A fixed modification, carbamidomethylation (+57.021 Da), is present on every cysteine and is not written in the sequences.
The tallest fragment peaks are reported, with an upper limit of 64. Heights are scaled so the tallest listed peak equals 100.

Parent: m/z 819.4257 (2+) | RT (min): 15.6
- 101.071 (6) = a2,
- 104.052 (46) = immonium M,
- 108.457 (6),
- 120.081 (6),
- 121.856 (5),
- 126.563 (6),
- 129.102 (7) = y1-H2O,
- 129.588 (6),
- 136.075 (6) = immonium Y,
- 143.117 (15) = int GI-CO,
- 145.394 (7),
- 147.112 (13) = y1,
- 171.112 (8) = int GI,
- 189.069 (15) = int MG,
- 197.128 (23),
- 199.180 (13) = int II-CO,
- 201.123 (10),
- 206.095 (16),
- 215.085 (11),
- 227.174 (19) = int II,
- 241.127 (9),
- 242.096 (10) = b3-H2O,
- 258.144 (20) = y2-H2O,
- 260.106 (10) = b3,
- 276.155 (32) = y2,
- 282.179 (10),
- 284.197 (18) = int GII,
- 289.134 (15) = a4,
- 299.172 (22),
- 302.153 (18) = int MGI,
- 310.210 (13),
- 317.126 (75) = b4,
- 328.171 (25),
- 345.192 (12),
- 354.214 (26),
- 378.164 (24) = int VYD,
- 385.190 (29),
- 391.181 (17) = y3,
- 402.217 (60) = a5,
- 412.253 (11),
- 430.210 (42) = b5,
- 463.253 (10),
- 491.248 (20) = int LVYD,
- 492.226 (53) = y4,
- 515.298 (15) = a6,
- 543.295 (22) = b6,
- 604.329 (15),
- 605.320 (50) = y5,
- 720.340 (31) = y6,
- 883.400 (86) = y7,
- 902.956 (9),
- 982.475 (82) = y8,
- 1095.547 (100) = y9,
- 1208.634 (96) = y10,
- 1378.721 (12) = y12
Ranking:
1. GAMGIILVYDITDEK: very high, 99%
Elemental formula: C73H120N16O24S
Monoisotopic mass: 1636.8382 Da
Error: -0.8 ppm
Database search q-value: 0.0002
Residues whose order the peaks leave open: G1-M3

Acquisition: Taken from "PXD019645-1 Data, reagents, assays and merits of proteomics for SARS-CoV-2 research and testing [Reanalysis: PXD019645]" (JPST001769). The digesting enzyme was trypsin. Spectra from Orbitrap Fusion Lumos.